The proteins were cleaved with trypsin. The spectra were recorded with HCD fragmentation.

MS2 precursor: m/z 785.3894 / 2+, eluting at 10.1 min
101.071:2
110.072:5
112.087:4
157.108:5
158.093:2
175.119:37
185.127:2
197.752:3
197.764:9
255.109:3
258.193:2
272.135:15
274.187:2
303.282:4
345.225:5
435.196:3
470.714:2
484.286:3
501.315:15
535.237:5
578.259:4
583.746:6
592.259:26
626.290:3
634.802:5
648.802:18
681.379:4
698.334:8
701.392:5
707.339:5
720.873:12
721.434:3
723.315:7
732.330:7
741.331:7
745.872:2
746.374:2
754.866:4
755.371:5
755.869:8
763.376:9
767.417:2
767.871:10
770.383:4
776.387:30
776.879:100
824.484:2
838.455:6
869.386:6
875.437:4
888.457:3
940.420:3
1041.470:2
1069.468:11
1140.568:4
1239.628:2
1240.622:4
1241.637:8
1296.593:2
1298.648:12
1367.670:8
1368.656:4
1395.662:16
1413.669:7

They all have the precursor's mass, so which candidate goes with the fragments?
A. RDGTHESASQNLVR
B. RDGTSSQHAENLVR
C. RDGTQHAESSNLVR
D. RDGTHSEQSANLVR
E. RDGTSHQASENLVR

RDGTSSQHAENLVR (B). The b and y ion matches total 16 for A, 23 for B, 16 for C, 16 for D and 18 for E.

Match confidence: firm
Assigned peaks:
immonium Q: 101.071
immonium H: 110.072
immonium R-NH3: 112.087
y1-H2O+: 157.108
y1-NH3+: 158.093
y1+: 175.119
b2-NH3+: 255.109
b2+: 272.135
y2+: 274.187
b8++: 435.196
b9++: 470.714
y4-NH3+: 484.286
y4+: 501.315
b10++: 535.237
b11-NH3++: 583.746
b11++: 592.259
b12++: 648.802
b13++: 698.334
y6+: 701.392
y13++: 707.339
b7+: 732.330
precursor-H2O++: 776.387
precursor-NH3++: 776.879
y7+: 838.455
b8+: 869.386
b9+: 940.420
a10+: 1041.470
b10+: 1069.468
y10+: 1140.568
y11+: 1241.637
b12+: 1296.593
y12+: 1298.648
a13+: 1367.670
b13+: 1395.662
y13+: 1413.669